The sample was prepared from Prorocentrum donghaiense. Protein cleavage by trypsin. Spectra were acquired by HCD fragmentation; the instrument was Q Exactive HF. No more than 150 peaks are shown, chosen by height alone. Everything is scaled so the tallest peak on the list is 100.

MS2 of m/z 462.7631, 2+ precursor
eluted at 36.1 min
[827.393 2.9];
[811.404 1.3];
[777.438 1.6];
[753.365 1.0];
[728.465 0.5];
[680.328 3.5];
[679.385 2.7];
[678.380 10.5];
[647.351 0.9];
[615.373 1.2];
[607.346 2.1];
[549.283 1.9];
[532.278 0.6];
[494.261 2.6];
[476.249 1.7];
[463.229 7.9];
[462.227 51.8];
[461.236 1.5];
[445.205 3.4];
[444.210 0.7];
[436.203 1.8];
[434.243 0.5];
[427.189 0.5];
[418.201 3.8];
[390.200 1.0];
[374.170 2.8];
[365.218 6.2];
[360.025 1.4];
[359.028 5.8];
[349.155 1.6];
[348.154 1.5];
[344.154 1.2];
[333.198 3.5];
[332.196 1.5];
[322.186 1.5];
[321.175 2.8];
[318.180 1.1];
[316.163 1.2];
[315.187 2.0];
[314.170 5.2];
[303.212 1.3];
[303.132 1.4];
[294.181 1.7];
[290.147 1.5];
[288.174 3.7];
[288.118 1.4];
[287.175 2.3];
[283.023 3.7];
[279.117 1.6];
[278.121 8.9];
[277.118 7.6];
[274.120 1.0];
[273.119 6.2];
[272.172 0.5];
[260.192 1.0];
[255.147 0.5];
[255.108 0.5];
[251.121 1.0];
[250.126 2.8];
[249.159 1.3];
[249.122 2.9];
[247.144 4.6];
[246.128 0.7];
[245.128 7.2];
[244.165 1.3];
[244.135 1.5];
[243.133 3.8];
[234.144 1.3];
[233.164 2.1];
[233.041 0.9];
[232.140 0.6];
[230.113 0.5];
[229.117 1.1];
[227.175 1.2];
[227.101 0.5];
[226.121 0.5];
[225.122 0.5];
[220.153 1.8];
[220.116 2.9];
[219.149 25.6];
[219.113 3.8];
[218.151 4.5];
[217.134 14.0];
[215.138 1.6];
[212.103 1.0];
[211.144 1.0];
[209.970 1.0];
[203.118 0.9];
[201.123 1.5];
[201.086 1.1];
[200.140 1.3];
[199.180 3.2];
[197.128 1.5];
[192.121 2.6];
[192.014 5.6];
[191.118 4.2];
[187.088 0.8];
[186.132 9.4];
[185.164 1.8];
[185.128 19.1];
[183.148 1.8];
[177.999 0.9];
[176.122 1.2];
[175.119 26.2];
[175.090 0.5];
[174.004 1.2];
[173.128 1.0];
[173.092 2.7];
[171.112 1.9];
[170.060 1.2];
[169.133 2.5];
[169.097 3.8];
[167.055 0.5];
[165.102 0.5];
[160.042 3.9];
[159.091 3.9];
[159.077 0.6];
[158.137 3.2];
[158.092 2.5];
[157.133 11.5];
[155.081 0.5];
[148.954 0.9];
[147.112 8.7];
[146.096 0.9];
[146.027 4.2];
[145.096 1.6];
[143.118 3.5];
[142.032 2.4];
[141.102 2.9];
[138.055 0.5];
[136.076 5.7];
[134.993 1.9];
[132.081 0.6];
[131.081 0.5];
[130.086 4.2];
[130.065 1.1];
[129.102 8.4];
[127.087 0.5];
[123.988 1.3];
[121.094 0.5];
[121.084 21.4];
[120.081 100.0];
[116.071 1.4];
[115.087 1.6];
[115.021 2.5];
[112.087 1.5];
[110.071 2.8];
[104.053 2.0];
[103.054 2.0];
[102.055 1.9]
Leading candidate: FVALEFAK (very likely, 95%)
Elemental formula: C46H69N9O11
Theoretical neutral mass: 923.5117 Da
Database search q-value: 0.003
Observed mass: 923.512 Da
Cleavage: one end was not made by the enzyme
Identified fragments:
ion	m/z
y_1	147.11
y_2	218.15
y_3	365.22
y_4	494.26
y_5	607.35
y_6	678.38
b_2	247.14
b_3	318.18
y_1-H2O	129.10
y_1-NH3	130.09
y_2-H2O	200.14
y_2-NH3	201.12
y_4-H2O	476.25
a_2	219.15
int. ALE	314.17
int. EFA	348.15
int. LEF	390.20
int. ALEF	461.24
E immonium	102.06
F immonium	120.08
F immonium iso1	121.08
a_2 iso1	220.15
y_6 iso1	679.39